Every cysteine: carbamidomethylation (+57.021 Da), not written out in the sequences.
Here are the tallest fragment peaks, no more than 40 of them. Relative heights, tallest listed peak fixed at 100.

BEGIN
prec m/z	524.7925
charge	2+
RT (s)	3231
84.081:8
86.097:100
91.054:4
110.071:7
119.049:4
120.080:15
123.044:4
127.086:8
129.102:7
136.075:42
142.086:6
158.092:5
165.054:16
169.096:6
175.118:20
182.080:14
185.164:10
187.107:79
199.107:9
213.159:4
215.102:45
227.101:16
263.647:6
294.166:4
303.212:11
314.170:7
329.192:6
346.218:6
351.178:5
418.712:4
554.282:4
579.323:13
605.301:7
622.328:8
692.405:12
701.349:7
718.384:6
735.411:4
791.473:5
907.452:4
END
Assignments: imm. L/I at 86.097; imm. F at 120.080; y1-NH3 at 158.092; y1 at 175.118; internal VL-CO at 185.164; a2 at 187.107; internal VL at 213.159; b2 at 215.102; b3 at 314.170; y2-NH3 at 329.192; y2 at 346.218; y4-NH3 at 605.301; y4 at 622.328; y5-NH3 at 718.384; y5 at 735.411
ID: DVVLFEK[+43.0058]R
Certainty: fairly high, 90%
Modified residues: carbamylation on K7 | Molecular formula: C47H77N13O14 | Calculated monoisotopic mass: 1047.5713 Da | Precursor error: -0.8 ppm | Matched intensity: 59% | Cleavages seen: 5 of 7 | Protein: Plasminogen (PLG, A0ABM5DNG9) | Species: Vicugna pacos | Order not shown by the fragments: D1-V2, F5-E6

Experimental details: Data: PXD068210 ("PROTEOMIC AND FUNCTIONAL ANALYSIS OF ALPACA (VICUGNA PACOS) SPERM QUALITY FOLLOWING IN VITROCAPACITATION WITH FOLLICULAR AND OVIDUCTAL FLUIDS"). Sample species: Vicugna pacos. Enzyme used for proteolysis: trypsin. MS2 spectra: HCD, acquired on Q Exactive.